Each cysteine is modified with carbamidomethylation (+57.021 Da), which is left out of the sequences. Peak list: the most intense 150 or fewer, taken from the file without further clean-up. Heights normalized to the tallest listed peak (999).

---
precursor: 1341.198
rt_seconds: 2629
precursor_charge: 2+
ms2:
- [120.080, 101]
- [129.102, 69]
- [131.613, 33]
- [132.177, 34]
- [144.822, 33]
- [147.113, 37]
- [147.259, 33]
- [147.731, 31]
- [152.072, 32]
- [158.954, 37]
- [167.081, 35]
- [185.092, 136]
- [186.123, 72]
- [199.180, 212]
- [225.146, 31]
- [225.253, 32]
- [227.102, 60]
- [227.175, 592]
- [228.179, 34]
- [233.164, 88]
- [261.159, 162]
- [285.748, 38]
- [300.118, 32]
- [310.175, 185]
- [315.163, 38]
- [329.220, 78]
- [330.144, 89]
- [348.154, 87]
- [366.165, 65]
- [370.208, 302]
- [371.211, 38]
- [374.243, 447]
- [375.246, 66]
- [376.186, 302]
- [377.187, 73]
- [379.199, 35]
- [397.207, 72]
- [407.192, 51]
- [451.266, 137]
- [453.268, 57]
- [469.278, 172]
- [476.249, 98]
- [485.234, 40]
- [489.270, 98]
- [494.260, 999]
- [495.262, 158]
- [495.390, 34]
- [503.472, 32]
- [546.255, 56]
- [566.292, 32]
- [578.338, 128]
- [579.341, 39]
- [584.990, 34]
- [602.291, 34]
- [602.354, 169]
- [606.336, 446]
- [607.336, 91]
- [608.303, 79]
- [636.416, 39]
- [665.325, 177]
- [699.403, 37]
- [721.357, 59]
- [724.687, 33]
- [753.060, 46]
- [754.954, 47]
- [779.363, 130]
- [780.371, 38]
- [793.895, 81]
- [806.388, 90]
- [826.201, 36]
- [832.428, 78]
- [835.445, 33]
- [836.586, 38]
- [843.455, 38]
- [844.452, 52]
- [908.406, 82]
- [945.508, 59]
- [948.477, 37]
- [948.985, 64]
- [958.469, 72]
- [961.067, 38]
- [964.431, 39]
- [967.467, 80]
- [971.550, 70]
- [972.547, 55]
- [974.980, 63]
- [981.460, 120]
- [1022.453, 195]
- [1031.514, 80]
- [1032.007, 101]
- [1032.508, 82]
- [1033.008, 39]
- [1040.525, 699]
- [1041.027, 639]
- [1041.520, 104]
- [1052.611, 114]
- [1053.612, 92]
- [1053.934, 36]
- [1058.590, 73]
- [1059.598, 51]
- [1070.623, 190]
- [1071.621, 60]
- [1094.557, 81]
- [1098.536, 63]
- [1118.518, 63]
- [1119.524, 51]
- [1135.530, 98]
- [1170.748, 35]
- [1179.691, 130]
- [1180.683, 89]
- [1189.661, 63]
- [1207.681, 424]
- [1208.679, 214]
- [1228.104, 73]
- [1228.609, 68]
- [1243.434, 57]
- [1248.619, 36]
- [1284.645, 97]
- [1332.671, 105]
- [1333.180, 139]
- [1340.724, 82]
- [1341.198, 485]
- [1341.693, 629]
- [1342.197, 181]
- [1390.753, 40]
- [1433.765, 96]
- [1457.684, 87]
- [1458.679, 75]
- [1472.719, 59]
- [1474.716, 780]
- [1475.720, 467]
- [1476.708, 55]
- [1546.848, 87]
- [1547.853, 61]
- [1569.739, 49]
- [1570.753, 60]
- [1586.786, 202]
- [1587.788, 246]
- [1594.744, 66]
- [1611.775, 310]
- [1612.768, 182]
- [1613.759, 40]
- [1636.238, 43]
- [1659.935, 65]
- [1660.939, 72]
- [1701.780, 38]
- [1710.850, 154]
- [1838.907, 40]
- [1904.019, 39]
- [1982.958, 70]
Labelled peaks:
  147.113 y1 +K
  310.175 y2 +Y
  397.207 y3 +S
  494.260 y4 +P
  608.303 y5 +N
  665.325 y6 +G
  779.363 y7 +N
  908.406 y8 +E
  1022.453 y9 +N
  1135.530 y10 +I
  1248.619 y11 +I
  1474.716 y13 +PE
  1611.775 y14 +H
  806.388 y14++
  1710.850 y15 +V
  1838.907 y16 +K
  948.477 y17++ +G
  1982.958 y18 +S
  1040.525 y19++ +P
  1228.104 y22++ +FLD
  1284.645 y23++ +L
  227.175 b2 +IL
  374.243 b3 +F
  602.354 b5 +LD
  699.403 b6 +P
  843.455 b8 +SG
  971.550 b9 +K
  1070.623 b10 +V
  1207.681 b11 +H
  1433.765 b13 +PE
  1546.848 b14 +I
  1659.935 b15 +I
  1094.557 b20++
  129.102 y1-H2O
  379.199 y3-H2O
  476.249 y4-H2O
  1118.518 y10-NH3
  1457.684 y13-NH3
  1594.744 y14-NH3
  1031.514 y19-H2O++
  1052.611 b10-H2O
  1189.661 b11-H2O
  199.180 a2
  1179.691 a11
  1332.671 p-NH3++
  1341.198 p++
  167.081 internal-PS-H2O
  185.092 internal-PS
  186.123 internal-GK
  227.102 internal-PE
  233.164 internal-LF-CO
  261.159 internal-LF
  300.118 internal-DPS
  330.144 internal-PSY-H2O
  348.154 internal-PSY
  370.208 internal-PSGK
  376.186 internal-FLD
  453.268 internal-PEII
  469.278 internal-PSGKV
  489.270 internal-LFLD
  606.336 internal-PSGKVH
  120.080 F immonium
  228.179 b2 13C
  371.211 internal-PSGK 13C
  375.246 b3 13C
  377.187 internal-FLD 13C
  495.262 y4 13C
  607.336 internal-PSGKVH 13C
  780.371 y7 13C
  948.985 y17++ 13C
  972.547 b9 13C
  1041.027 y19++ 13C
  1041.520 y19++ 13C2
  1053.612 b10-H2O 13C
  1071.621 b10 13C
  1119.524 y10-NH3 13C
  1208.679 b11 13C
  1228.609 y22++ 13C
  1333.180 p-NH3++ 13C
  1341.693 p++ 13C
  1342.197 p++ 13C2
  1458.679 y13-NH3 13C
  1475.720 y13 13C
  1547.853 b14 13C
  1612.768 y14 13C
  1613.759 y14 13C2
  1660.939 b15 13C
Top hit: ILFLDPSGKVHPEIINENGNPSYK [99%]
Modified residues: none
Measured neutral mass: 2680.381 Da

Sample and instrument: Sample species: Homo sapiens. Conditions of this sample: clinical group: histologically normal; time: fetal; material: testis; extract: basic reversed-phase peptide fractionation; method: basic reversed-phase fractionation, LTQ Orbitrap Elite; fraction: 02. Enzyme used for proteolysis: trypsin. Note that fragmentation was by HCD.